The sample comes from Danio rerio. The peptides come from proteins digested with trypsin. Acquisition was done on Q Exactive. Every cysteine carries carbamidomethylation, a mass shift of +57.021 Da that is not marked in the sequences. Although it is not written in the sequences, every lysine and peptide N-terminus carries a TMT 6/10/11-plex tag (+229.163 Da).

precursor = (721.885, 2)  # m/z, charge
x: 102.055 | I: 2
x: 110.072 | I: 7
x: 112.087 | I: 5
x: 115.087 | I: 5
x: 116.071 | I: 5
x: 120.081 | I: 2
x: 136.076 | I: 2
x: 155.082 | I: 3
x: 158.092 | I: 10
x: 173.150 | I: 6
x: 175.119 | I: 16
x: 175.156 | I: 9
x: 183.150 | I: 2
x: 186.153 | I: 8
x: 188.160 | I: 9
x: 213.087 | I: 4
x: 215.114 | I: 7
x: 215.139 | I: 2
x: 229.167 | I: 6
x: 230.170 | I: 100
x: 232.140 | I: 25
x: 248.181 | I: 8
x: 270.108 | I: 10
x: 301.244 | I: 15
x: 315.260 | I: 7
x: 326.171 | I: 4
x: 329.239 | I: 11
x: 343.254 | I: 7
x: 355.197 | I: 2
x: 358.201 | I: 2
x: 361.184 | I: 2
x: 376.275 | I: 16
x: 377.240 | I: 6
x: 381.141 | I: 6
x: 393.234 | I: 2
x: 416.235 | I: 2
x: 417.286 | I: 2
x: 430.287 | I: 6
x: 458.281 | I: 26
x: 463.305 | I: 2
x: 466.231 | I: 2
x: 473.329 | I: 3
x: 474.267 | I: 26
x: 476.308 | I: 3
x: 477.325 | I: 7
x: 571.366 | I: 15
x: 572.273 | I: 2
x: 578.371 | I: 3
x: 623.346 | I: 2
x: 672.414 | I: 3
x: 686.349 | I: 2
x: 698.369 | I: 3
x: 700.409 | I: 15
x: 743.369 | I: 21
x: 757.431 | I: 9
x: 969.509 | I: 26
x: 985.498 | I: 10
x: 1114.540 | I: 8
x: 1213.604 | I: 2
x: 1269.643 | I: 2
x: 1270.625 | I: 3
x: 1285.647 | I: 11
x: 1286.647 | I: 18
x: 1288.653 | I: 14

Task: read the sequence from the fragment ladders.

Precursor m/z 721.885, charge 2+, neutral mass 1441.755 Da.

y series from the C-terminal end, starting value H2O + H+ (19.018):
y1 175.119: +156.101 = R
y2 232.140: +57.021 = G
y3 361.184: +129.044 = E
y4 474.267: +113.083 = L/I
y6 686.349: +212.082 = a gap consistent with D + P
y7 743.369: +57.020 = G
y9 985.498: +242.129 = a gap consistent with E + L/I
y10 1114.540: +129.042 = E
Remaining mass between the last y ion and MH+: 328.22 = V with the terminal +229.16

b series (read from the N-terminus; start 1.007, a proton):
b1 329.239: +328.232 = V with the terminal +229.16
b2 458.281: +129.042 = E
b3 571.366: +113.085 = L/I
b4 700.409: +129.043 = E
b5 757.431: +57.022 = G
b7 969.509: +212.078 = a gap consistent with D + P

Combined: VELEG{212.078}LEGR. These steps give only the mass of each gap. Mass does not tell L from I, so L stands for either.

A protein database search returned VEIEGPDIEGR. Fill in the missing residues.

Gap 212.078 -> PD (212.080)
Its calculated mass is 1441.762 Da, and the precursor gives 1441.755.

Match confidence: 99%
Annotation:
  175.119 y1
  232.140 y2
  361.184 y3
  474.267 y4
  686.349 y6
  743.369 y7
  985.498 y9
  1114.540 y10
  329.239 b1
  458.281 b2
  571.366 b3
  700.409 b4
  757.431 b5
  969.509 b7
  158.092 y1-NH3
  215.114 y2-NH3
  572.273 y5-NH3
  301.244 a1
  430.287 a2
  672.414 a4
  155.082 internal-GP
  213.087 internal-PD
  270.108 internal-GPD
  326.171 internal-PDI
  102.055 E immonium
  112.087 R-NH3 immonium
  230.170 intact tag